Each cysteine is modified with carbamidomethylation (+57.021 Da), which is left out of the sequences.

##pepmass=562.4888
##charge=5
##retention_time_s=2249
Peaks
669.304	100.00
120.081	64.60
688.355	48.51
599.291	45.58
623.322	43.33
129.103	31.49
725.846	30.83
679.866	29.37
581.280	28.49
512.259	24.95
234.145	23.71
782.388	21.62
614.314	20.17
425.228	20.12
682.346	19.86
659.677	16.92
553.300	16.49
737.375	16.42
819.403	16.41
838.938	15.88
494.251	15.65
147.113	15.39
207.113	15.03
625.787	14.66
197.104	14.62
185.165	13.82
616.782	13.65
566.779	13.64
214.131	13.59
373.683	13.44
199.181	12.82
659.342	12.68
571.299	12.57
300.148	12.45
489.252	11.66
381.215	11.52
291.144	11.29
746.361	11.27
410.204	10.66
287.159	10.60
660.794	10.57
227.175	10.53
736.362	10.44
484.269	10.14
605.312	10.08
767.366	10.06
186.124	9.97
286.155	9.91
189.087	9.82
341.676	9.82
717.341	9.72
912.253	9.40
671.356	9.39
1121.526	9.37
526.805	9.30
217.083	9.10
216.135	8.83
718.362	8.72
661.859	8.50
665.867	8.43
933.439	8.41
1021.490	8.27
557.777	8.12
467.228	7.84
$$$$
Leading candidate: GRPGGSSFSNGKILISESTNHETAFSK
Confidence: near certain
Modifications: none | Formula: C120H190N36O42 | Calculated mass: 2807.3838 Da | Protein match: Potassium voltage-gated channel subfamily A member 10 (KCNA10, Q16322) | Location: 39-65 | Protein's organism: Homo sapiens | Observed mass: 2807.408 Da | Residues whose order the peaks leave open: G1-R2, P3-G5, N10-K12, S18-T19, T23-A24
Explained peaks: imm. F at 120.08; y(1)-18 at 129.10; y(1) at 147.11; int GK at 186.12; int ST at 189.09; b(2)-17 at 197.10; int IL-28 at 199.18; b(2) at 214.13; y(2)-18 at 216.14; int SE at 217.08; int IL at 227.18; y(2) at 234.15; b(7)-18^2 at 291.14; b(7)^2 at 300.15; y(6)^2 at 341.68; b(8)^2 at 373.68; y(3) at 381.22; y(7)^2 at 410.20; b(5) at 425.23; y(8)^2 at 467.23; b(6)-18 at 494.25; b(6) at 512.26; y(5) at 553.30; b(12)-18^2 at 557.78; b(12)^2 at 566.78; a(7) at 571.30; b(7)-18 at 581.28; b(7) at 599.29; b(13)-18^2 at 614.31; y(11)-18^2 at 616.78; b(13)^2 at 623.32; y(11)^2 at 625.79; y(18)^3 at 659.34; y(18)^3 isotope at 659.68; y(12)-17^2 at 660.79; y(12)^2 at 669.30; b(14)-17^2 at 671.36; b(14)^2 at 679.87; y(6) at 682.35; y(19)^3 at 688.36; a(8) at 718.36; y(13)^2 at 725.85; y(20)^3 at 737.38; b(8) at 746.36; y(14)^2 at 782.39; y(7) at 819.40; y(15)^2 at 838.94; y(8) at 933.44; y(10) at 1121.53

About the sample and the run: The sample comes from Homo sapiens. Proteolytic enzyme: trypsin. Fragmentation method: HCD.